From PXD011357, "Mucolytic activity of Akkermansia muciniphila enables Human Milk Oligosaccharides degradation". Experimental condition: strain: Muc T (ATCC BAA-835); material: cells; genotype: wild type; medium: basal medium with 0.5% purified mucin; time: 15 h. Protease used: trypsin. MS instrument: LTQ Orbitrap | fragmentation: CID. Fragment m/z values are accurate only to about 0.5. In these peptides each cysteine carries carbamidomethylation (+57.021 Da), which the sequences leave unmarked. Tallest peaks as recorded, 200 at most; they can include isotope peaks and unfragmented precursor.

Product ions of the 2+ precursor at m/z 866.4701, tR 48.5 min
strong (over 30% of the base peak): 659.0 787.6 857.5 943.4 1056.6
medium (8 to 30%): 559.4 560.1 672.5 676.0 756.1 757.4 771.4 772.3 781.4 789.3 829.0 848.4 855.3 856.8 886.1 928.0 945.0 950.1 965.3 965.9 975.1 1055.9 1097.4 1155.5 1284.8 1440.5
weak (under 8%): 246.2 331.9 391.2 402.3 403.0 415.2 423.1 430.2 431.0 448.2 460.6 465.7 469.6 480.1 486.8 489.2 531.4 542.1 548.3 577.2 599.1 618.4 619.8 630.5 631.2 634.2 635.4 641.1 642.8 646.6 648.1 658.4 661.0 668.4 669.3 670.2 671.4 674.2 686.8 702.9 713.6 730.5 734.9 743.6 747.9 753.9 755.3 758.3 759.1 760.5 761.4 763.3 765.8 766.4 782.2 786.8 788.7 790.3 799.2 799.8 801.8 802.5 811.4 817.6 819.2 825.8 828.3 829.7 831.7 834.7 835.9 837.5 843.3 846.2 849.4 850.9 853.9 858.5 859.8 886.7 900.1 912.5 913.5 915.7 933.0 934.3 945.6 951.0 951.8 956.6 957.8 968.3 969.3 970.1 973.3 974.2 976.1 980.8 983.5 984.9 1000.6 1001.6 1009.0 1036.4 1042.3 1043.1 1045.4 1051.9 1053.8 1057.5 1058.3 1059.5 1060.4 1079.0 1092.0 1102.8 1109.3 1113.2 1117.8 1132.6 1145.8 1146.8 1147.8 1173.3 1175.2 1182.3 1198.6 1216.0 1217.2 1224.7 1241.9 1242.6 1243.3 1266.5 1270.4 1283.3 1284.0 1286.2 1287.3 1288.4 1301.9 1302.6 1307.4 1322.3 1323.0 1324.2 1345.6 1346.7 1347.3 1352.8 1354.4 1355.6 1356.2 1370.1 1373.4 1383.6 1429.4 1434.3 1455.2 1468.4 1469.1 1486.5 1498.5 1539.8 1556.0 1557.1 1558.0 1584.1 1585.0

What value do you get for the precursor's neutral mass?
The value is 1730.926 Da, the product of (m/z − 1.00728) and 2.

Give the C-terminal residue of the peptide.
Residue: arginine (R).

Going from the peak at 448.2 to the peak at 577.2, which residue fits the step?
Here the gap is 129.0, a match for glutamate (E) with its residue mass of 129.0.

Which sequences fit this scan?
QYGVEVIGVDLEAIAR (0.99)

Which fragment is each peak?
- b4-NH3, 431.0
- b4, 448.2
- y5, 559.4
- b5-NH3, 560.1
- b5, 577.2
- b6-H2O, 658.4
- b6-NH3, 659.0
- y6, 672.5
- b6, 676.0
- b7-H2O, 771.4
- b7-NH3, 772.3
- y7, 787.6
- y7 iso1, 788.7
- b7, 789.3
- b7 iso1, 790.3
- b8-H2O, 828.3
- b8, 846.2
- p-H2O++, 857.5
- y9, 943.4
- y10, 1056.6
- y10 iso1, 1057.5
- b10, 1060.4
- y11 or b11-H2O, 1155.5
- y12, 1284.8
- y14, 1440.5
- b15-H2O, 1539.8